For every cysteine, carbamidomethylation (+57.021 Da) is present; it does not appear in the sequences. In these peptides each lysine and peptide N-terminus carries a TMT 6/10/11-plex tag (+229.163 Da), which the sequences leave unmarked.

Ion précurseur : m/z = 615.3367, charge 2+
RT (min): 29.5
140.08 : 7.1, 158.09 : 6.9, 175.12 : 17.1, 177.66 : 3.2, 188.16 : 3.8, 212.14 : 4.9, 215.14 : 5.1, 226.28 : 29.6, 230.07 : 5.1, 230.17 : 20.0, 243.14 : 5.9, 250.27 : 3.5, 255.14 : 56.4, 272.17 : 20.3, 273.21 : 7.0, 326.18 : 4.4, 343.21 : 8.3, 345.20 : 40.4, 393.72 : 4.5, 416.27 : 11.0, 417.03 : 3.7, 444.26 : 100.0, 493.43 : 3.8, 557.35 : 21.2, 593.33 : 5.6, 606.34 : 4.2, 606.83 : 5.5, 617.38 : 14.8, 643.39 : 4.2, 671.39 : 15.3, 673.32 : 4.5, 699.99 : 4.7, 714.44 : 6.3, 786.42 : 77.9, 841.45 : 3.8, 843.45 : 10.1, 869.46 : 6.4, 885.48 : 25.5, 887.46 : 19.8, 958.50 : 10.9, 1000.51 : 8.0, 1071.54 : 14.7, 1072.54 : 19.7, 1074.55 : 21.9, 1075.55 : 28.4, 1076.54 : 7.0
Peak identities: {"175.12": "y(1)", "272.17": "y(2)", "343.21": "y(3)", "673.32": "y(6)", "885.48": "y(8)", "345.20": "b(1)", "444.26": "b(2)", "557.35": "b(3)", "671.39": "b(4)", "786.42": "b(5)", "887.46": "b(6)", "958.50": "b(7)", "158.09": "y(1)-NH3", "255.14": "y(2)-NH3", "326.18": "y(3)-NH3", "416.27": "a(2)", "230.07": "internal ND", "230.17": "cleaved tag"}
Shortlist:
#1 DVLNDTAPR, probability 99%
Calculated mass: 1228.6615 Da; Mass error: -2.1 ppm; Share of listed intensity explained: 65%; Protein match: Glutamine--tRNA ligase (QARS1, P47897); Location: 559-567

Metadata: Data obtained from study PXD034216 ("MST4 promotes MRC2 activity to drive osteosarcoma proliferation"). Source species: Homo sapiens. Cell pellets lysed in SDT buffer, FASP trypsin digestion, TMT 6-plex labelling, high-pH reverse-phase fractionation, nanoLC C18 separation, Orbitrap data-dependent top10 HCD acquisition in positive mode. Experimental condition: strain: SaOS-2; material: osteosarcoma cells; tmt mix: MST4 overexpression and empty vector control, three replicates each. Proteolysis was carried out with trypsin. For these measurements the instrument was Orbitrap Fusion and fragmentation was done by HCD.